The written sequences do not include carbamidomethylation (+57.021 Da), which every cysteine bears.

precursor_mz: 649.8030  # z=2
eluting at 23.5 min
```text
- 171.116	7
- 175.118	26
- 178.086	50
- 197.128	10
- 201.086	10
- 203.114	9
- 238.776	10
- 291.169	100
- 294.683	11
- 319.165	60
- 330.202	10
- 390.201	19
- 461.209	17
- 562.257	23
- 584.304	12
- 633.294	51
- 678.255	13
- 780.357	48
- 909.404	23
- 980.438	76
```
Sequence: [Acetyl]-YLAEFATGNDR (high, 99%)
Precursor mass error: -1.9 ppm
Source protein: 14-3-3 protein epsilon (YWHAE, P62258)
Location: 131-141
Organism: Homo sapiens
Precursor neutral mass: 1297.591 Da
Annotation: 175.12 y1; 461.21 y4; 562.26 y5; 633.29 y6; 780.36 y7; 909.40 y8; 980.44 y9; 319.17 b2; 390.20 b3; 178.09 a1; 291.17 a2; 201.09 internal-AE

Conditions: Organism: Homo sapiens. Protein amino groups acetylated, ubiquitin removed by USP2 catalytic core, freed lysine amines chemically tagged; ubiquitinated peptides isolated by COFRADIC fractionation; LC-MS/MS on Q Exactive. Sample conditions: run type: fraction series; strain: Jurkat; material: cell lysate; extract: ubiquitinated peptides (COFRADIC enrichment); method: Q Exactive. Digestion enzyme: trypsin. Fragmented using HCD.